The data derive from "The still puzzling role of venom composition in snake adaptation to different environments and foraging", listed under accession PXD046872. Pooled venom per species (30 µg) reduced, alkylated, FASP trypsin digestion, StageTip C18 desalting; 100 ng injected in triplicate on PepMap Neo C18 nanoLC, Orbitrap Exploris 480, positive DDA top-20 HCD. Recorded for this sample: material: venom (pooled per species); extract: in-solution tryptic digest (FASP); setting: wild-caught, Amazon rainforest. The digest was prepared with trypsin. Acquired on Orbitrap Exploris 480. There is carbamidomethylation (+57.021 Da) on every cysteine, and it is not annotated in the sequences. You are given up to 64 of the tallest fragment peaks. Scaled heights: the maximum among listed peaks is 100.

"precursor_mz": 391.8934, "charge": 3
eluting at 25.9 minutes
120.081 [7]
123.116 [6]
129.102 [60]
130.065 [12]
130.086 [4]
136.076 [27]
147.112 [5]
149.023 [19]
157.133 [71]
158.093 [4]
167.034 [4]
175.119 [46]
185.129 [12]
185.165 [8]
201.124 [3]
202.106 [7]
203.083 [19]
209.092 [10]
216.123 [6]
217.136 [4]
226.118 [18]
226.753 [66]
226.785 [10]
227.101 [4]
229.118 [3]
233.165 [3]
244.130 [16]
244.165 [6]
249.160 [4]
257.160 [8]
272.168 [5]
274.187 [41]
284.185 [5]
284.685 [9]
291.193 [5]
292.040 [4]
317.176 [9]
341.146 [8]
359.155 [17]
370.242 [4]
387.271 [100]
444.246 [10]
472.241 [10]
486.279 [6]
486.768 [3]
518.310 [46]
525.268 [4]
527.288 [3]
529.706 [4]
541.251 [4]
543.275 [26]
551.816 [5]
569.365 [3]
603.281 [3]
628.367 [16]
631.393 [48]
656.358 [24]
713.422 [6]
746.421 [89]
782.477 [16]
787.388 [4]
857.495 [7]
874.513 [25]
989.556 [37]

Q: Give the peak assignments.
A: 157.133 is a2 | 158.093 is y1-NH3 | 175.119 is y1 | 185.129 is b2 | 201.124 is int(LD-CO) | 229.118 is int(LD) | 244.130 is int(DK) | 257.160 is y2-NH3 | 274.187 is y2 | 359.155 is int(DKD) | 370.242 is y3-NH3 | 387.271 is y3 | 472.241 is int(LDKD) | 486.768 is y8-NH3²⁺ | 518.310 is y4 | 525.268 is b5-H2O | 543.275 is b5 | 551.816 is y9²⁺ | 628.367 is a6 | 631.393 is y5 | 656.358 is b6 | 746.421 is y6 | 857.495 is y7-NH3 | 874.513 is y7

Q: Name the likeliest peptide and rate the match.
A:
#1 ALDKDLMLVR (99%)

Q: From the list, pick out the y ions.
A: y1, y2, y3, y4, y5, y6, y7 and y9.

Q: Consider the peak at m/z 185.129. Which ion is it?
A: m/z 185.129 = b2; the first 2 residues (AL), charge 1+.

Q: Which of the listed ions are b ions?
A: b2, b5 and b6.

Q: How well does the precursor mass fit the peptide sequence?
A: By calculation the m/z is 391.8935, which means an error of -0.3 ppm.